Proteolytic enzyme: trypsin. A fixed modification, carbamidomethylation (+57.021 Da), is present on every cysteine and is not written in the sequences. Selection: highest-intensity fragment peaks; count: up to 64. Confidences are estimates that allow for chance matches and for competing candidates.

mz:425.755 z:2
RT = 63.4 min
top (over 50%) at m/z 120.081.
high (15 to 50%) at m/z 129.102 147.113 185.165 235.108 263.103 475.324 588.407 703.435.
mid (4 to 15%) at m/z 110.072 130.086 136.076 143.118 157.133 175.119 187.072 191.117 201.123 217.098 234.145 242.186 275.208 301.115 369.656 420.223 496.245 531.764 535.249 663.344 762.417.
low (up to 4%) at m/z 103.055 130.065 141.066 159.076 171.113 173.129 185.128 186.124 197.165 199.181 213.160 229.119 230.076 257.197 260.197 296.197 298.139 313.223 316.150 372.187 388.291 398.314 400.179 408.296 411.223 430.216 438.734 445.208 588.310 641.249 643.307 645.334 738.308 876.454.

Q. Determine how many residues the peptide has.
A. Residue count: 7.

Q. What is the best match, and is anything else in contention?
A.
- FDISLKK, probability 99%

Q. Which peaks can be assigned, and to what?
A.
Imm-F	120.081
y1-H2O	129.102
y1-NH3	130.086
y1	147.113
internal-IS-CO	173.129
internal-IS	201.123
internal-DI	229.119
a2	235.108
internal-LK	242.186
y2-H2O	257.197
b2	263.103
y2	275.208
internal-DIS-H2O	298.139
internal-DIS	316.150
y3	388.291
b4-H2O	445.208
y4	475.324
y5	588.407
y6	703.435
Probably co-isolated: VIADNVKDWSK, 3+, precursor 425.56. Ions: b2 213.160, y2 234.145, y3 420.223, y4 535.249, y5 663.344, y6 762.417, y7 876.454